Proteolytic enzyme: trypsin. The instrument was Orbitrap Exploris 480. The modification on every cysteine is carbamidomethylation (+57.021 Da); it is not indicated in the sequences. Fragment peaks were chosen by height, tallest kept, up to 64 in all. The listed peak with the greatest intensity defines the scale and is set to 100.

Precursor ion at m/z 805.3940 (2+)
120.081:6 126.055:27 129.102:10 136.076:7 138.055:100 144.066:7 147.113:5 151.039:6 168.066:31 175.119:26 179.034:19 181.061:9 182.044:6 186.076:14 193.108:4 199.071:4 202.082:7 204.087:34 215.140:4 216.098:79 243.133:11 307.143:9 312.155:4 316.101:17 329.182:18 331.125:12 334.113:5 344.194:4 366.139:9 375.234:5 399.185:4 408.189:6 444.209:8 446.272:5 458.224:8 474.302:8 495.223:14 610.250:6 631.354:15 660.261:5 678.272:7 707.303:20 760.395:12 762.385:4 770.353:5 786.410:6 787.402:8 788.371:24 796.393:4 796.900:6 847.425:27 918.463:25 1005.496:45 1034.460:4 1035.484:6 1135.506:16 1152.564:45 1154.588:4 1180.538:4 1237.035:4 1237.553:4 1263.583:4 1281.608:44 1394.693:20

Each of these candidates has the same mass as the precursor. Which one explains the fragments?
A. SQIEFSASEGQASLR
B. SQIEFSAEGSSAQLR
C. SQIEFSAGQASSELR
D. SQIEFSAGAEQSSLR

Answer: A

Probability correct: 0.99
Assigned peaks:
mz,ion
175.119,y1
375.234,y3
446.272,y4
631.354,y6
760.395,y7
847.425,y8
918.463,y9
1005.496,y10
1152.564,y11
1281.608,y12
1394.693,y13
216.098,b2
329.182,b3
458.224,b4
199.071,b2-NH3
312.155,b3-NH3
796.393,parent-H2O^2
215.140,internal-IE-CO
243.133,internal-IE
120.081,imm. F
796.900,parent-H2O^2 13C